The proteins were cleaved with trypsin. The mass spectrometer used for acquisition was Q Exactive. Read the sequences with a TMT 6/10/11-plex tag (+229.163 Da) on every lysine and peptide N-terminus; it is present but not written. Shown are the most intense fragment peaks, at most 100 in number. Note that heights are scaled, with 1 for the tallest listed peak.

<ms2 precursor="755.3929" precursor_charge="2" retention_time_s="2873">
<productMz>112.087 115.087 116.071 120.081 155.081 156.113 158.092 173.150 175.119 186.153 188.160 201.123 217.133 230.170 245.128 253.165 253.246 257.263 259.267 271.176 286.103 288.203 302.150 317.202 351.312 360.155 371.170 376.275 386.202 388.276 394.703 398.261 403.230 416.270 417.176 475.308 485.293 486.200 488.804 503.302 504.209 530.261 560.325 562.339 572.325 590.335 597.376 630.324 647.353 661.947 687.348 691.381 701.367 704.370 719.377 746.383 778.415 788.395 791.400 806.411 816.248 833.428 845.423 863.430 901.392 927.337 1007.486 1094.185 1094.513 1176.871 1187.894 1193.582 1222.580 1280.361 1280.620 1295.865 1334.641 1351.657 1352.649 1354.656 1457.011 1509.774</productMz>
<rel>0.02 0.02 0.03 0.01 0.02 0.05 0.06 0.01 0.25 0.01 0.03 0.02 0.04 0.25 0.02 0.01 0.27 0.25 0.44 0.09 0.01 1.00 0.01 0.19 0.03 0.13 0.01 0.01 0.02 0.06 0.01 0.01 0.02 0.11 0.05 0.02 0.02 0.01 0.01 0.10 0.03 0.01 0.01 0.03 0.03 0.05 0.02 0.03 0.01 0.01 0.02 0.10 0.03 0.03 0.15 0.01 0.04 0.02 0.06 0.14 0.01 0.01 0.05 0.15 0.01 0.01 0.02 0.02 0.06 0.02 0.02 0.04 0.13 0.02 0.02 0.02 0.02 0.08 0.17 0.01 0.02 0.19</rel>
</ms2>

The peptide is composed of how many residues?
The peptide has 12 residues.

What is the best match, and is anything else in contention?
{"SVSSESGPFN[Deamidated]LR": "99%"}

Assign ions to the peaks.
112.09  imm R-NH3
120.08  imm F
155.08  internal GP
158.09  y1-NH3
175.12  y1
217.13  internal PF-CO
230.17  tag ion
245.13  internal PF
271.18  y2-NH3
288.20  y2
302.15  internal GPF
317.20  b1
360.16  internal PFN[Deamidated]
386.20  y3-NH3
388.28  a2
398.26  b2-H2O
403.23  y3
416.27  b2
417.18  internal GPFN[Deamidated]
475.31  a3
485.29  b3-H2O
503.30  b3
562.34  a4
572.33  b4-H2O
590.34  b4
630.32  y5-NH3
647.35  y5
687.35  y6-NH3
691.38  a5
701.37  b5-H2O
704.37  y6
719.38  b5
746.38  parent-H2O(2+)
778.42  a6
788.40  b6-H2O
791.40  y7
806.41  b6
845.42  b7-H2O
863.43  b7
1007.49  y9
1094.51  y10
1193.58  y11
1222.58  b10
1509.77  parent